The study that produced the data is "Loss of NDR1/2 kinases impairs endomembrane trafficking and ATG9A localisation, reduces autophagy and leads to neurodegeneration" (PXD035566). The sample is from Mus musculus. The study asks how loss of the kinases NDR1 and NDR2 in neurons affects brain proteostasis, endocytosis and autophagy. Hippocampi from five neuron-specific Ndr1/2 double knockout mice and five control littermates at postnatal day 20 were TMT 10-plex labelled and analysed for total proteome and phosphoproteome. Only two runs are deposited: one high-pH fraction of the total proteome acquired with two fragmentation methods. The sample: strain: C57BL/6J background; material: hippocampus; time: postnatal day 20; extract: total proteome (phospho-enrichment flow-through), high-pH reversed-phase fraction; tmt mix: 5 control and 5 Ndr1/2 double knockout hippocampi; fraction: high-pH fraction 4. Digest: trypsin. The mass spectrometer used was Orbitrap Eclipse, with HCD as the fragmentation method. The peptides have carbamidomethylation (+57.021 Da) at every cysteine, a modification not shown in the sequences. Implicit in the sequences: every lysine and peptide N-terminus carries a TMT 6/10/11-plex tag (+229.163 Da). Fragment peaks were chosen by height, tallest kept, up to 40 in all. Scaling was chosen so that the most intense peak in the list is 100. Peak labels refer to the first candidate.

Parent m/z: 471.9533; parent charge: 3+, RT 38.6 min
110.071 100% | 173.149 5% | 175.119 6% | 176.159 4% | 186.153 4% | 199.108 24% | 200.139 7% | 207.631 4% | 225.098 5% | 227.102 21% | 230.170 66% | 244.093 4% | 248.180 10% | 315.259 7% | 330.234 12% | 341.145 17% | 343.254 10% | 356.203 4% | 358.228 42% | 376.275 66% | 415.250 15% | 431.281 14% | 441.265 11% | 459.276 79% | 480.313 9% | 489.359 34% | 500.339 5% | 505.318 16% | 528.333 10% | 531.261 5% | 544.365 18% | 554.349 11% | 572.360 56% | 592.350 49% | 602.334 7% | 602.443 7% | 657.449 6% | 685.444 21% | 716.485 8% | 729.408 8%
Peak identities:
  376.28 y1 +K
  505.32 y2 +E
  592.35 y3 +S
  729.41 y4 +H
  358.23 b1 +Q
  459.28 b2 +T
  572.36 b3 +L
  685.44 b4 +L
  356.20 y4-H2O 2+
  441.27 b2-H2O
  554.35 b3-H2O
  330.23 a1
  431.28 a2
  544.37 a3
  657.45 a4
  225.10 HS internal
  110.07 H immonium
  230.17 intact tag
Possible peptides: {"QTLLHSEK": "firm"}
Mods: only the fixed ones
Calculated monoisotopic mass: 1412.8393 Da
Mass error: -0.9 ppm
Share of listed intensity explained: 73%
Cleavages seen: 7 of 7
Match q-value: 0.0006
Protein: Protein phosphatase 1 regulatory subunit 12A (Ppp1r12a, Q9DBR7)
Protein positions: 287-294
Protein's organism: Mus musculus
Observed mass: 1412.838 Da